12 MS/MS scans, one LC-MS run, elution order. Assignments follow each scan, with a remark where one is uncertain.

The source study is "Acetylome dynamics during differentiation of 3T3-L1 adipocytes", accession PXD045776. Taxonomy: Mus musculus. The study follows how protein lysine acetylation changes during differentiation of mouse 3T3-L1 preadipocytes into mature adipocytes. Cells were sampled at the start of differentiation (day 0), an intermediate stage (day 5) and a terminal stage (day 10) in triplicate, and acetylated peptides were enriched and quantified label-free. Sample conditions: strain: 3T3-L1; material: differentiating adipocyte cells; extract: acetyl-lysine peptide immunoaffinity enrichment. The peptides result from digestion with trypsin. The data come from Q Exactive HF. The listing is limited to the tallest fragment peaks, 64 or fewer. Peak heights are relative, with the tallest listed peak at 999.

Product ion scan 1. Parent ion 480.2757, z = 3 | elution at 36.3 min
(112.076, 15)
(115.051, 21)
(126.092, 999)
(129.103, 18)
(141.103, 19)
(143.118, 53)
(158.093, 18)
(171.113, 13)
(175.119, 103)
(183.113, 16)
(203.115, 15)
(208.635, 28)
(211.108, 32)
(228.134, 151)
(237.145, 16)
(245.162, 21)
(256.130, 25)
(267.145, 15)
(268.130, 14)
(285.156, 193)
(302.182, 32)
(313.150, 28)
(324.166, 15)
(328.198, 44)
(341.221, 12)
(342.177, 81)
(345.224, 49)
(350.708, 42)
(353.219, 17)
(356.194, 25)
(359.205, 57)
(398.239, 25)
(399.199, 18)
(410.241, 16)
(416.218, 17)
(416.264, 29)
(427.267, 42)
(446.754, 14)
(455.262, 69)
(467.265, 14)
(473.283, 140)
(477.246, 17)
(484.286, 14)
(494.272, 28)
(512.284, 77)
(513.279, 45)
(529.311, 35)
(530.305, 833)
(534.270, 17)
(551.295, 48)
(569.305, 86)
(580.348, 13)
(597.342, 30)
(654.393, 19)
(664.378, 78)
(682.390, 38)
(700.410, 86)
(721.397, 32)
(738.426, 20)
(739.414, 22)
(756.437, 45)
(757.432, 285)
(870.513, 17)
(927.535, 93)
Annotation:
126.092 imm. K(ac)-17
143.118 a1
158.093 y1-17
175.119 y1
211.108 b2-17
228.134 b2
267.145 b3-18
268.130 b3-17
285.156 b3
328.198 a4
356.194 b4
Hits:
#1 K[Acetyl]GGARGQRPEAIR at M+1 [0.60]

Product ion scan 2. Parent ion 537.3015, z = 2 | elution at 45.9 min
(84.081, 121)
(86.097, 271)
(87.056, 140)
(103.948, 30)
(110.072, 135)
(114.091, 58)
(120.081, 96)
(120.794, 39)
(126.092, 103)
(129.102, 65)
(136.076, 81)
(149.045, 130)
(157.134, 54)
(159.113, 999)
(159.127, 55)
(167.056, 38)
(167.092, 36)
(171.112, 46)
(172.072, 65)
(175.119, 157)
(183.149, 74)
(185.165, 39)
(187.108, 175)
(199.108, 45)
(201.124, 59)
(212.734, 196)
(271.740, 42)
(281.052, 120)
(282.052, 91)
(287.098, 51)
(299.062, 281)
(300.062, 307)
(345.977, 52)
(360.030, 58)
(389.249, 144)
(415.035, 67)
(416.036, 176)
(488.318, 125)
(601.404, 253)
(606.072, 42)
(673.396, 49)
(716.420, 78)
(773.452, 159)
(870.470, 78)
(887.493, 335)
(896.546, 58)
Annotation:
86.097 imm. L/I
87.056 imm. N
159.113 a2
172.072 internal NG
175.119 y1
187.108 b2
201.124 internal VT
287.098 internal NGD
389.249 y3
488.318 y4
601.404 y5
773.452 y7
870.470 y8-17
887.493 y8
Hits:
#1 SVNGDLVTIR [0.99]

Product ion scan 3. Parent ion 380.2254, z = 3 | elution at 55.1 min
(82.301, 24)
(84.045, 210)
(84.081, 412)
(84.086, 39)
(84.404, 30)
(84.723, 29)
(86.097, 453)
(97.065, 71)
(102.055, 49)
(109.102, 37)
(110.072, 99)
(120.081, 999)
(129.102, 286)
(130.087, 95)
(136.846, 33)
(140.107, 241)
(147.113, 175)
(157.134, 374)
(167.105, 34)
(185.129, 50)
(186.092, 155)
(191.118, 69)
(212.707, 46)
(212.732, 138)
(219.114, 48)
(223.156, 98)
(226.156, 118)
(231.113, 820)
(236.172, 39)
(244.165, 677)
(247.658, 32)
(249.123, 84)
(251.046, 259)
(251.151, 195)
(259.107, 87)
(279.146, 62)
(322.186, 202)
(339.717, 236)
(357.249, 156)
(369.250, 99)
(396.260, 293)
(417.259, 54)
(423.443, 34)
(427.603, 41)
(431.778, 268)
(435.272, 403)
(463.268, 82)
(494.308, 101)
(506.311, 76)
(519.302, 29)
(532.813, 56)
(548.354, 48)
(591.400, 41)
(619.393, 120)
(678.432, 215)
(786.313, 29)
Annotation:
84.045 imm. E-18
84.081 imm. K-17
86.097 imm. L/I
102.055 a1
110.072 imm. H
120.081 imm. F
129.102 y1-18
130.087 y1-17
147.113 y1
157.134 internal AL-28
185.129 internal AL
191.118 internal FA-28
219.114 internal FA
223.156 internal HL-28
226.156 y2-18
244.165 y2
247.658 y4^2+
249.123 a2
251.151 internal HL
259.107 b2-18
322.186 internal K[Propionyl]H
339.717 y5^2+
357.249 y3
369.250 internal ALK[Propionyl]
396.260 y6^2+
431.778 y7^2+
435.272 internal LK[Propionyl]H
494.308 y4
506.311 internal ALK[Propionyl]H
548.354 internal LK[Propionyl]HL
678.432 y5
Hits:
#1 EFALK[Propionyl]HLPK [0.90]

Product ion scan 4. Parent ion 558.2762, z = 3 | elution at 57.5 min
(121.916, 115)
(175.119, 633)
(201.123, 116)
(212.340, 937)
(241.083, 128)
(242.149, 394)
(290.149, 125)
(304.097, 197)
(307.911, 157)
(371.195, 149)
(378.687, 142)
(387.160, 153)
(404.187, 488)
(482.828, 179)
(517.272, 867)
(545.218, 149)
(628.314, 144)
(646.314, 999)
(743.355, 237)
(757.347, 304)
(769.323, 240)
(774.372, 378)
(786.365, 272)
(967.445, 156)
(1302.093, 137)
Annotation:
175.119 y1
242.149 b2
290.149 y2
371.195 b3
378.687 y6-18^2+
387.160 y3-17
404.187 y3
517.272 y4
646.314 y5
757.347 y6-17
774.372 y6
Hits:
#1 LQEK[Acetyl]EDLQELNDR at M+1 [0.90]

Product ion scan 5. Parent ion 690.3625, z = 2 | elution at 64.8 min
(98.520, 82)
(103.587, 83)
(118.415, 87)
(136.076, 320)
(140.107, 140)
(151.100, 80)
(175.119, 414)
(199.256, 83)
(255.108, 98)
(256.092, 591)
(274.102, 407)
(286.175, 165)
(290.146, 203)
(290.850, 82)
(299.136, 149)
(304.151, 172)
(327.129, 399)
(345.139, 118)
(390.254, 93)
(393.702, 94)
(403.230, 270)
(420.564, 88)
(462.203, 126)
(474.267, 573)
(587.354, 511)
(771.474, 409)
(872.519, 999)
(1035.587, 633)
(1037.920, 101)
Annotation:
136.076 imm. Y
175.119 y1
256.092 b3-18
274.102 b3
286.175 internal TK[Propionyl]
290.146 y2
327.129 b4-18
345.139 b4
403.230 y3
474.267 y4
587.354 y5
771.474 y6
872.519 y7
1035.587 y8
Hits:
#1 GDTAYTK[Propionyl]LALDR [0.90]

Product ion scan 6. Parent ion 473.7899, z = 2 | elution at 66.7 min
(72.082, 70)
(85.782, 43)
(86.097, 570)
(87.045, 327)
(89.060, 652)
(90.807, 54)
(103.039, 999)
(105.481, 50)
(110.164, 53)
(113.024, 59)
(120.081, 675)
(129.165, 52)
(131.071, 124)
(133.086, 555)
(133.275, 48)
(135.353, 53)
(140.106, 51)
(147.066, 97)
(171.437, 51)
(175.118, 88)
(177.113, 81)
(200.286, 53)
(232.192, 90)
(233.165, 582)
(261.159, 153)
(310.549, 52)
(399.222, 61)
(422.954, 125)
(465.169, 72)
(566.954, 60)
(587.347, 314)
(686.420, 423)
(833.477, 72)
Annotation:
72.082 imm. V
86.097 imm. L/I
120.081 imm. F
175.118 y1
233.165 a2
261.159 b2
399.222 internal VDK[Propionyl]
587.347 y4
686.420 y5
833.477 y6
Hits:
#1 LFVDK[Propionyl]IR [0.90]

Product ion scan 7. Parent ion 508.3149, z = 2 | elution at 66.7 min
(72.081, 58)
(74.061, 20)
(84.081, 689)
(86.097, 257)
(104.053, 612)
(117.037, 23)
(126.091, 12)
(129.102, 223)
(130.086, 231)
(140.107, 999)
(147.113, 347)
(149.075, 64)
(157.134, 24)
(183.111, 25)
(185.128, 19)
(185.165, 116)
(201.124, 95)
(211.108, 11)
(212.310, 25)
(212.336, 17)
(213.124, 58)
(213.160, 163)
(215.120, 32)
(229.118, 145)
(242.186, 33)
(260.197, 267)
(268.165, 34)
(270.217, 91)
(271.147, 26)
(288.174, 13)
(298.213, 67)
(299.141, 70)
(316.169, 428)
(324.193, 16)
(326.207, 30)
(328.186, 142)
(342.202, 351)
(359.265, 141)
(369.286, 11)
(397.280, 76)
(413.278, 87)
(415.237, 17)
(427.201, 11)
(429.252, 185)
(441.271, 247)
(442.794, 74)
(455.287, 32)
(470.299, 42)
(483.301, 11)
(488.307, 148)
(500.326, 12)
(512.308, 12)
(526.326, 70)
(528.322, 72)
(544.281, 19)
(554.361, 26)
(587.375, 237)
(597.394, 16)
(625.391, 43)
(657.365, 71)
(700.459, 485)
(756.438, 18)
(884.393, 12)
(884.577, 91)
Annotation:
72.081 imm. V
84.081 imm. K-17
86.097 imm. L/I
104.053 imm. M
129.102 y1-18
130.086 y1-17
147.113 y1
185.165 internal LV-28
201.124 internal VE-28
211.108 internal VE-18
213.160 internal LV
229.118 internal VE
242.186 y2-18
260.197 y2
270.217 internal K[Propionyl]L-28
288.174 a2
298.213 internal K[Propionyl]L
299.141 b2-17
316.169 b2
324.193 internal LVE-18
328.186 internal VEV
342.202 internal LVE
359.265 y3
397.280 internal K[Propionyl]LV
429.252 b3
441.271 internal LVEV
442.794 y7^2+
470.299 y4-18
488.307 y4
500.326 a4
526.326 internal K[Propionyl]LVE
528.322 b4
587.375 y5
657.365 b5
700.459 y6
756.438 b6
884.577 y7
Hits:
#1 MK[Propionyl]LVEVIK [0.90]

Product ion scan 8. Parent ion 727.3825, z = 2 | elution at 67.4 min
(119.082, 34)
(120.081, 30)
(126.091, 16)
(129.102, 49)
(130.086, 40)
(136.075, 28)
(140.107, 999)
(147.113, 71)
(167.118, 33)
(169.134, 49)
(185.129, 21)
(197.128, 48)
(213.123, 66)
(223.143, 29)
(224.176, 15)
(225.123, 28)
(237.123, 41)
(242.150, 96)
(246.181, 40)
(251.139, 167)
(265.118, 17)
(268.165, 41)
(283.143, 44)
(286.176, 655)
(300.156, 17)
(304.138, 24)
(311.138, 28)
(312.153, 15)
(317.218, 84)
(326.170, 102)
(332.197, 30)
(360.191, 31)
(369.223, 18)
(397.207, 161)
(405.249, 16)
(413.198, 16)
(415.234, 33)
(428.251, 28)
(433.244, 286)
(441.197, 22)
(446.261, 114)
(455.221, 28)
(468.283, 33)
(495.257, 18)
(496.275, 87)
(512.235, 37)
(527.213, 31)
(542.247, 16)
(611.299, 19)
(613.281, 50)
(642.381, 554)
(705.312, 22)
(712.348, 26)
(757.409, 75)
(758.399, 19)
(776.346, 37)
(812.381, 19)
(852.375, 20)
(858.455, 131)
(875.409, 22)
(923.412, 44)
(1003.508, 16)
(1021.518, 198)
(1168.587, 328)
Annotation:
120.081 imm. F
129.102 y1-18
130.086 y1-17
136.075 imm. Y
147.113 y1
169.134 internal PV-28
197.128 internal PV
237.123 internal YT-28
246.181 y2
265.118 internal YT
268.165 b2-18
283.143 internal FY-28
286.176 b2
300.156 internal VEA
311.138 internal FY
312.153 internal DPV
317.218 y3
326.170 internal PVE
332.197 internal K[Propionyl]F
397.207 internal PVEA
405.249 a3
415.234 b3-18
428.251 y4-18
433.244 b3
441.197 internal DPVE
446.261 y4
455.221 b7^2+
495.257 internal K[Propionyl]FY
496.275 internal PVEAV
527.213 internal FYTD
642.381 y6
757.409 y7
812.381 b6
858.455 y8
1003.508 y9-18
1021.518 y9
1168.587 y10
Hits:
#1 TK[Propionyl]FYTDPVEAVK [0.90]

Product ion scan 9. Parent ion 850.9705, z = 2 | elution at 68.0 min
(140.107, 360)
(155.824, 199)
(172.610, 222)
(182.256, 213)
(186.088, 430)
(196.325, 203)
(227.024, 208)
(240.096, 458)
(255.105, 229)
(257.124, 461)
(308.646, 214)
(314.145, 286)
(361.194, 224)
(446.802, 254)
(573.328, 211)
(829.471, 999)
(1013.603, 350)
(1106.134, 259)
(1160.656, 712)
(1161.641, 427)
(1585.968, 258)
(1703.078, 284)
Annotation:
186.088 b2
314.145 b3
829.471 y7
1013.603 y8
1160.656 y9
Hits:
#1 GQQQVFK[Propionyl]GLNDK[Propionyl]VK [0.35]

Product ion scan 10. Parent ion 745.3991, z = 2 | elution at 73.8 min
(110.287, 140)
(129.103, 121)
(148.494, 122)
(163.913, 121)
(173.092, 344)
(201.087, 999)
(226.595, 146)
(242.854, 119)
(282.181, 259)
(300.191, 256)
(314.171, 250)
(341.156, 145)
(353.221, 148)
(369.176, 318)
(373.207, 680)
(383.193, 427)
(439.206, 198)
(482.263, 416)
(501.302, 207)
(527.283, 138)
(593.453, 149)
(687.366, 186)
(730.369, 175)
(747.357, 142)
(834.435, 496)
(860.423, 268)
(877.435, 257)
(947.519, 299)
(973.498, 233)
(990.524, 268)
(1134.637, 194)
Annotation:
129.103 y1-18
173.092 a2
201.087 b2
282.181 internal LSV-18
300.191 internal LSV
314.171 b3
373.207 y3
383.193 b4-18
482.263 b5-18
527.283 y4-17
730.369 y6
860.423 y7-17
877.435 y7
973.498 y8-17
990.524 y8
Hits:
#1 AELSVIFADK[Carbamyl]PEK [0.25]

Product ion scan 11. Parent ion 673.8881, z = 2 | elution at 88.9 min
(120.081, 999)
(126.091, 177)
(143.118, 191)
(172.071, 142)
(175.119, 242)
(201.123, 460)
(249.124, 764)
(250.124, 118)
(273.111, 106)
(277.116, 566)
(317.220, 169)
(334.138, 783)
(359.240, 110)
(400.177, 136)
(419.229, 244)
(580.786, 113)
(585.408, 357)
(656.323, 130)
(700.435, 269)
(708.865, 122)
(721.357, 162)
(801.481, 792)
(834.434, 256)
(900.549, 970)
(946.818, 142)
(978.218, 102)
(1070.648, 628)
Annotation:
120.081 imm. F
175.119 y1
201.123 internal VT
249.124 a2
277.116 b2
334.138 b3
359.240 y2
585.408 y4
700.435 y5
801.481 y6
900.549 y7
1070.648 y9
Hits:
#1 FEGIVTDLIK[Propionyl]R [0.90]

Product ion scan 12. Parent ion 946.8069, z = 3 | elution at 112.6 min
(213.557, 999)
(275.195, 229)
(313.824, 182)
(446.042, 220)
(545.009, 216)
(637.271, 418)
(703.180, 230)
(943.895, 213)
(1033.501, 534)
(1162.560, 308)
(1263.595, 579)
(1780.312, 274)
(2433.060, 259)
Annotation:
637.271 y5
1033.501 y9
1162.560 y10
1263.595 y11
Hits:
#1 LLAAGVVSAMTC[Carbamidomethyl]MVK[Acetyl]TESPVLTNSC[Carbamidomethyl]R at M+1 [0.60]